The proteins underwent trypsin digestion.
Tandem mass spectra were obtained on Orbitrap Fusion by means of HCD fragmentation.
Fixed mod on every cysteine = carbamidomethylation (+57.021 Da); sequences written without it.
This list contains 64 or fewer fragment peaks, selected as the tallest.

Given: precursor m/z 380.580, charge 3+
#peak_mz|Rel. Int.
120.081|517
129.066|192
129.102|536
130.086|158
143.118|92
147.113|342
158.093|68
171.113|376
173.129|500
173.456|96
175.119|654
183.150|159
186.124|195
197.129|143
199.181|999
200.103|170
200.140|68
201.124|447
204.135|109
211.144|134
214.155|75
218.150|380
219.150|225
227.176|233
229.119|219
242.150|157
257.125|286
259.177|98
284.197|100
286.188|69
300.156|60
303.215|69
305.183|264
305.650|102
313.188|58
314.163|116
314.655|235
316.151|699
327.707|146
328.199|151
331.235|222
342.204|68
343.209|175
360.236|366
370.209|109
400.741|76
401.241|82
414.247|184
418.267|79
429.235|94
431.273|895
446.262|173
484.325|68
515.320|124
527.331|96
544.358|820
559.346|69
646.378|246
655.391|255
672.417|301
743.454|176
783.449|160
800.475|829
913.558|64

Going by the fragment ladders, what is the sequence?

A precursor at m/z 380.580 with charge 3+ means a neutral mass of 1138.718 Da.

y ladder as read from the C-terminus, with water plus a proton (19.018) as the base:
y1 175.119: +156.101 = R
y2 303.215: +128.096 = K
y3 360.236: +57.021 = G
y4 431.273: +71.037 = A
y5 544.358: +113.085 = L/I
y6 672.417: +128.059 = Q
y7 743.454: +71.037 = A
y8 800.475: +57.021 = G
y9 913.558: +113.083 = L/I
Intact peptide (MH+) less the final y ion: 226.17 = tentatively L/I + L/I

Reading, N- to C-terminus: <226.17>LGAQLAGKR (unresolved stretches are given as masses). L stands for leucine or isoleucine, which have the same mass.

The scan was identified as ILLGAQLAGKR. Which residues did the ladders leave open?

IL weighs 226.168, for the gap of 226.17.
Calculated mass 1138.719 Da; observed 1138.718 Da.

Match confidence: very strong
What each peak is: 129.066 = internal GA | 143.118 = internal LG-CO | 158.093 = y1-NH3 | 171.113 = internal LG | 175.119 = y1 | 186.124 = internal GK | 199.181 = a2 | 200.103 = internal AQ | 214.155 = internal QL-CO | 227.176 = b2 | 242.150 = internal QL | 257.125 = internal GAQ | 284.197 = internal LLG | 286.188 = y2-NH3 | 303.215 = y2 | 313.188 = internal AQL | 328.199 = y6-NH3^2 | 343.209 = y3-NH3 | 360.236 = y3 | 370.209 = internal LGAQ | 400.741 = y8^2 | 414.247 = y4-NH3 | 431.273 = y4 | 527.331 = y5-NH3 | 544.358 = y5 | 655.391 = y6-NH3 | 672.417 = y6 | 743.454 = y7 | 783.449 = y8-NH3 | 800.475 = y8 | 913.558 = y9